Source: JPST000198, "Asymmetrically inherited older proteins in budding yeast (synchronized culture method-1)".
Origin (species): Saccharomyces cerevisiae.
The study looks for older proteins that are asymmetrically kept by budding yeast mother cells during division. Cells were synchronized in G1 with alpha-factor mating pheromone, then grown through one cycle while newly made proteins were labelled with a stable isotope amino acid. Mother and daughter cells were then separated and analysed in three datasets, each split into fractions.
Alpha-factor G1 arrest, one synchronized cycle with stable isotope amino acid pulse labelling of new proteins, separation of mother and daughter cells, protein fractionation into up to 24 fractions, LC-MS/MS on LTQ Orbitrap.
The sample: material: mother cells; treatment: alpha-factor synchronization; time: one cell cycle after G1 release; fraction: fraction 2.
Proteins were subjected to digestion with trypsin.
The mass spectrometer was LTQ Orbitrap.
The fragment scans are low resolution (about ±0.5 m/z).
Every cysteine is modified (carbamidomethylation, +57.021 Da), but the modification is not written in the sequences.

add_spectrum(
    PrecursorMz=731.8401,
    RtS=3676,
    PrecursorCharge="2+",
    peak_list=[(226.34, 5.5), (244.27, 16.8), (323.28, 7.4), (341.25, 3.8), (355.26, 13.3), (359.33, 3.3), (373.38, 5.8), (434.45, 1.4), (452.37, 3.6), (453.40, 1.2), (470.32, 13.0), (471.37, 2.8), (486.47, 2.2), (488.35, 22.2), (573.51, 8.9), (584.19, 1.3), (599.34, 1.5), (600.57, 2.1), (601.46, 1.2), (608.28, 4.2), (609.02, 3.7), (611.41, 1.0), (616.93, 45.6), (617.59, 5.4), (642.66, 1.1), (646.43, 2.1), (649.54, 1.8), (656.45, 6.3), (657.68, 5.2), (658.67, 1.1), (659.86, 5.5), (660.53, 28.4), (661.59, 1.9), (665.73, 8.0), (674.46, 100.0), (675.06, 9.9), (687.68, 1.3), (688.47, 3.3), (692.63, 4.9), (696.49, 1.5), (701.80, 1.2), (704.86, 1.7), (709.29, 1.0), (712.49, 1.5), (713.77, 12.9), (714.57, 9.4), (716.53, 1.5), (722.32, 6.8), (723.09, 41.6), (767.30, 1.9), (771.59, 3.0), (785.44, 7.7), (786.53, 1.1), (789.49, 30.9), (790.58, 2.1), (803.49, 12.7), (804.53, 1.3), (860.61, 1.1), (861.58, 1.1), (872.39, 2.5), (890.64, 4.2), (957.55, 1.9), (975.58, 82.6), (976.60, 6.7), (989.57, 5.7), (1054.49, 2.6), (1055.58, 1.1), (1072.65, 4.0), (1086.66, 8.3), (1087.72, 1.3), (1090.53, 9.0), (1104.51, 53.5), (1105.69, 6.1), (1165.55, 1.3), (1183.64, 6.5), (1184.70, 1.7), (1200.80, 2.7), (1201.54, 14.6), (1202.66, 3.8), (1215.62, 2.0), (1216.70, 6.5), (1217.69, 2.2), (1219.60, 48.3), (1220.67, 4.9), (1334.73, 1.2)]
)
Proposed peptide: DDKEWESSIEPK
Probability correct: 0.99
Molecular formula: C63H95N15O25 | Monoisotopic mass: 1461.6624 Da | Mass error: +2.3 ppm | Intensity explained: 80% | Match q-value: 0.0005 | Protein: UPF0674 endoplasmic reticulum membrane protein YNR021W (YNR021W, P53723) | Order taken from the database: P11-K12
Peak annotations: y2 at 244.27, y3 at 373.38, y4 at 486.47, y5 at 573.51, y6 at 660.53, y7 at 789.49, y8 at 975.58, y9 at 1104.51, y10++ at 616.93, b3 at 359.33, b4 at 488.35, b5 at 674.46, b6 at 803.49, b7 at 890.64, b9 at 1090.53, b10 at 1219.60, y2-H2O at 226.34, y3-H2O at 355.26, y7-H2O at 771.59, y9-H2O at 1086.66, y10-NH3 at 1215.62, b3-H2O at 341.25, b4-H2O at 470.32, b5-H2O at 656.45, b6-H2O at 785.44, b7-H2O at 872.39, b9-H2O at 1072.65, b10-H2O at 1201.54, a5 at 646.43, precursor-H2O++ at 723.09, y6 isotope at 661.59, y7 isotope at 790.58, b6 isotope at 804.53, y8 isotope at 976.60, y9-H2O isotope at 1087.72, y9 isotope at 1105.69, b10 isotope at 1220.67